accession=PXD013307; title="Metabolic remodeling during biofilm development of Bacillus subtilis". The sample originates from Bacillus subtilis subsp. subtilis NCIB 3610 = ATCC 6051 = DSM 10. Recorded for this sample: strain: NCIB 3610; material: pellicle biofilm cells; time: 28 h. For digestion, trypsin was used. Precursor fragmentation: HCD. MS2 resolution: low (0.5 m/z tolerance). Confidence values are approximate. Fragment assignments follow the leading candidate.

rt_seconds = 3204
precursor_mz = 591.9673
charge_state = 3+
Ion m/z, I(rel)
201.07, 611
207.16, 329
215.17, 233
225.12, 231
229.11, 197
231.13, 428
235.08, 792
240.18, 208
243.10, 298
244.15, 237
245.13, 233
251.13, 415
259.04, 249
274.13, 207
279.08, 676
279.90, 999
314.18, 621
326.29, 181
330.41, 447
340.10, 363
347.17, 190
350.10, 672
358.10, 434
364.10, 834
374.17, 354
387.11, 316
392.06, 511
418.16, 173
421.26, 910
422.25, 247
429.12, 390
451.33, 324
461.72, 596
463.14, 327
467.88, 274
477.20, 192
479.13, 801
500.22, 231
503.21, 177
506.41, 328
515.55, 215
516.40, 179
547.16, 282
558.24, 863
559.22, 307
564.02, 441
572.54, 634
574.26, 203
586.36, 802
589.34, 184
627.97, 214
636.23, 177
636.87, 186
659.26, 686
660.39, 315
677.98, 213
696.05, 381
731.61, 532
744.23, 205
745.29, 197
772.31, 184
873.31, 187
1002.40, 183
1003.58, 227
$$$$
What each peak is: {"y2": 274.13, "y3": 421.26, "y4": 558.24, "y5": 659.26, "y6": 772.31, "y7^2": 451.33, "y8^2": 515.55, "y9^2": 572.54, "y10^2": 636.23, "y11^3": 467.88, "b2": 259.04, "b3": 374.17, "b4": 503.21, "b6": 744.23, "b7": 873.31, "b8": 1002.40, "a2": 231.13, "y3+i": 422.25, "y4+i": 559.22, "y5+i": 660.39}
Top candidate: (pyro)-QFDEKLEELTHFVR (confidence 99%)
Formula: C81H120N20O25 | Calculated monoisotopic mass: 1772.8733 Da | Precursor error: +3.8 ppm | Backbone bonds with an ion: 11 of 13 | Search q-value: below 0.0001 | Protein match: N-acetyl-S-alkylcysteine monooxygenase (cmoO, O34846) | Location: 130-143 | Species: Bacillus subtilis